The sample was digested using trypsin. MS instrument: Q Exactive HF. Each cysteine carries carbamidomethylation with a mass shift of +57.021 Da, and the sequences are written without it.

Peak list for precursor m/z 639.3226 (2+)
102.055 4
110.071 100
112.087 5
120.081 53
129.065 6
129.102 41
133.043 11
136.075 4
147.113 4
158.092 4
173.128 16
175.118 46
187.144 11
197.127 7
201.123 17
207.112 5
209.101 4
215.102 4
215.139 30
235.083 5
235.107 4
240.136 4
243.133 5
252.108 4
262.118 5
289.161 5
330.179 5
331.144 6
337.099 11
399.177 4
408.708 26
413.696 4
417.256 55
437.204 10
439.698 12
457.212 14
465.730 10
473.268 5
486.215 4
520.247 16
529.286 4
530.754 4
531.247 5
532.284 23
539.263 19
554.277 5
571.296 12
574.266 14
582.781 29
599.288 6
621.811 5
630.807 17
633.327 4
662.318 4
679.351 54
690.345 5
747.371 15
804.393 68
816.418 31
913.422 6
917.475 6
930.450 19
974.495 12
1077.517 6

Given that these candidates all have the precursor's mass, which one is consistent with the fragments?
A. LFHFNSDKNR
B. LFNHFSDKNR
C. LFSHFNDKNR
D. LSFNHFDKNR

Candidate D. Matched b and y ions stand at 5 for A, 5 for B, 7 for C and 14 for D.

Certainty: 0.99
Assigned peaks: 175.118 is y(1) +R, 289.161 is y(2) +N, 417.256 is y(3) +K, 532.284 is y(4) +D, 679.351 is y(5) +F, 816.418 is y(6) +H, 408.708 is y(6)++, 930.450 is y(7) +N, 465.730 is y(7)++, 1077.517 is y(8) +F, 539.263 is y(8)++, 582.781 is y(9)++ +S, 201.123 is b(2) +LS, 599.288 is b(5) +FNH, 158.092 is y(1)-NH3, 662.318 is y(5)-NH3, 913.422 is y(7)-NH3, 457.212 is y(7)-NH3++, 530.754 is y(8)-NH3++, 574.266 is y(9)-NH3++, 330.179 is b(3)-H2O, 173.128 is a(2), 571.296 is a(5), 630.807 is precursor-NH3++, 207.112 is SF-CO internal, 235.107 is SF internal, 252.108 is NH internal, 262.118 is FN internal, 399.177 is FNH internal, 110.071 is imm H, 112.087 is imm R-NH3, 120.081 is imm F